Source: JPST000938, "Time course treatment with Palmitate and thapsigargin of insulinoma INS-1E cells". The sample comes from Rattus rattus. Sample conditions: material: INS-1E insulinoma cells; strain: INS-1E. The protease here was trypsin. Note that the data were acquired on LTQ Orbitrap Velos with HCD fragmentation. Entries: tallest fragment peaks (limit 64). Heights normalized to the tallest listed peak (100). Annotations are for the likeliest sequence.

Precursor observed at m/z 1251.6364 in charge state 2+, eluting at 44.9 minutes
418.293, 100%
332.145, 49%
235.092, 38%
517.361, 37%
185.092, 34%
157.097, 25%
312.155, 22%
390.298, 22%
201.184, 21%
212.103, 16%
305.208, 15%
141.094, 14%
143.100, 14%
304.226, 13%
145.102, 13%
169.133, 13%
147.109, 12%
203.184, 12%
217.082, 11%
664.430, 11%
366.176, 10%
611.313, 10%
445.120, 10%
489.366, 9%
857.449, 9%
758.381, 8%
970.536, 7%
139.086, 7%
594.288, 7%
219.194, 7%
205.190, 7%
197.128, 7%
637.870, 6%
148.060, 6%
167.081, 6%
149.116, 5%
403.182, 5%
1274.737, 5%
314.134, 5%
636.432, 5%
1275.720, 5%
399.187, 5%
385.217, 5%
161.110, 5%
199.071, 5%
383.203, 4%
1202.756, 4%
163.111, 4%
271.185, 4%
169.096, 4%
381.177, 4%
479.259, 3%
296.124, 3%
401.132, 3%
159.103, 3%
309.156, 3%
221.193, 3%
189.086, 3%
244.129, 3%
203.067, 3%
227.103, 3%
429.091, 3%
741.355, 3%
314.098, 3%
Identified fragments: 148.060 (y1) | 157.097 (PS-CO internal) | 167.081 (PS-H2O internal) | 169.096 (AP internal) | 169.133 (PV-CO internal) | 185.092 (PS internal) | 197.128 (PV internal) | 203.067 (DS internal) | 212.103 (PN internal) | 217.082 (y2-H2O) | 227.103 (PE internal) | 235.092 (y2) | 305.208 (cleaved tag) | 309.156 (PNP internal) | 312.155 (PVD internal) | 314.134 (y3-H2O) | 332.145 (y3) | 383.203 (PER internal) | 385.217 (RID internal) | 390.298 (a1) | 399.187 (PVDS internal) | 403.182 (y4) | 418.293 (b1) | 489.366 (a2) | 517.361 (b2) | 611.313 (PERID internal) | 636.432 (a3) | 664.430 (b3) | 1274.737 (b8) | 1275.720 (b8 isotope)
Proposed peptide: [iTRAQ8plex]-LVFPERIDPNPVDSESAPSE
Probability: 90%
PTMs: an iTRAQ 8-plex tag on the N-terminus
Chemical formula: C103[13C]7H172N27[15N]O38
Monoisotopic mass: 2501.2593 Da
Mass error: -0.4 ppm
Bonds covered: 8 of 19
Neutral mass: 2501.258 Da